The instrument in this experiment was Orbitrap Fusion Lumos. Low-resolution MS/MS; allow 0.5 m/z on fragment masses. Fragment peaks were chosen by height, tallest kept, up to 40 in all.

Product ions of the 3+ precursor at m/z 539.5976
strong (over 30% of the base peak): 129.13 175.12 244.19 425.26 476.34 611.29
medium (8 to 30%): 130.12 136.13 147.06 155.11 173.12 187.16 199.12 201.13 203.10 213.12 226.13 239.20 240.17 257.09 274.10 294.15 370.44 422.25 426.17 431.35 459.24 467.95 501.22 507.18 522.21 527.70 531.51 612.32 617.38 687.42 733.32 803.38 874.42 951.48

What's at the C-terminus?
Arginine (R).

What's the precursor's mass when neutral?
Take the m/z, subtract 1.00728, multiply what remains by 3, and you get 1615.771 Da.

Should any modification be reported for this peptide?
Yes, the peptide has phosphorylation on S3.

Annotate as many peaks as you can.
mz,ion
175.12,y1
425.26,y3
611.29,y5
370.44,y6(2+)
951.48,y8
476.34,y8(2+)
257.09,b2
129.13,b2(2+)
522.21,y4-H2O
239.20,b2-H2O
240.17,b2-NH3
507.18,prec-H3PO4(3+)
426.17,y3 isotope
612.32,y5 isotope

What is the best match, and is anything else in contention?
  KQS(+79.97)LEPDKADHIR: 0.99

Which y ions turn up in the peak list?
y1, y3, y5, y6 and y8.